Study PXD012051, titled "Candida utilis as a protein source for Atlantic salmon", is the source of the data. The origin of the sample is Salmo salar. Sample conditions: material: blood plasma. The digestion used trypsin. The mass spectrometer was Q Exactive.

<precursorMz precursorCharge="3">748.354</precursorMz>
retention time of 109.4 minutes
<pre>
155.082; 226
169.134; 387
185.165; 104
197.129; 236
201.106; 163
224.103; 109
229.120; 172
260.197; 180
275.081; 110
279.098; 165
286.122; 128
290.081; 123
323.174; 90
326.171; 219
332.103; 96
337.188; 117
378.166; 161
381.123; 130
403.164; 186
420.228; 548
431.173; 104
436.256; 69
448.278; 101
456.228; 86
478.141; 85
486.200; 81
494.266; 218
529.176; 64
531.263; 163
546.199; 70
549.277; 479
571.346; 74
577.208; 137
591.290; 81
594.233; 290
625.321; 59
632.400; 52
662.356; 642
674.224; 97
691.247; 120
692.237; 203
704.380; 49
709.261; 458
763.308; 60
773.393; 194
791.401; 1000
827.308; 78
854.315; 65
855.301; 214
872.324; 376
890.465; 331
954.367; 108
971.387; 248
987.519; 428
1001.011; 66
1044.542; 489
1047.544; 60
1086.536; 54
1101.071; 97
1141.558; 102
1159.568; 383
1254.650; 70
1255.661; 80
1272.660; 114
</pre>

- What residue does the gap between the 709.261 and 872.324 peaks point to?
  The residue matching the gap of 163.063 is tyrosine (Y), residue mass 163.063.

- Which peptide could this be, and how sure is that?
  YGC[+57.0215]NVDYVLDGPVEIEC[+57.0215]LK
Match confidence: high

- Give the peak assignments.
  internal GP at 155.082; internal PV-CO at 169.134; internal PV at 197.129; internal LD at 229.120; y2 at 260.197; internal C[+57.0215]N at 275.081; internal DY at 279.098; internal EC[+57.0215] at 290.081; internal PVE at 326.171; internal GC[+57.0215]N at 332.103; internal VDY at 378.166; b3 at 381.123; internal IEC[+57.0215] at 403.164; y3 at 420.228; internal GC[+57.0215]NV at 431.173; b4-NH3 at 478.141; y8²⁺ at 494.266; y4-H2O at 531.263; b5-NH3 at 577.208; b5 at 594.233; y5 at 662.356; b6-H2O at 691.247; b6-NH3 at 692.237; b6 at 709.261; y6-H2O at 773.393; y6 at 791.401; b7-H2O at 854.315; b7-NH3 at 855.301; b7 at 872.324; y7 at 890.465; b8-NH3 at 954.367; b8 at 971.387; y8 at 987.519; y9 at 1044.542; y10-H2O at 1141.558; y10 at 1159.568; y11-H2O at 1254.650; y11-H2O iso1 at 1255.661; y11 at 1272.660

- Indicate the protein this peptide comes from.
  Beta-2-glycoprotein 1 (LOC106564885, A0A1S3L7B6), residues 234 to 252; the same sequence is also encoded elsewhere (other genes: 1).

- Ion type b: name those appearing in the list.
  b3, b5, b6, b7 and b8.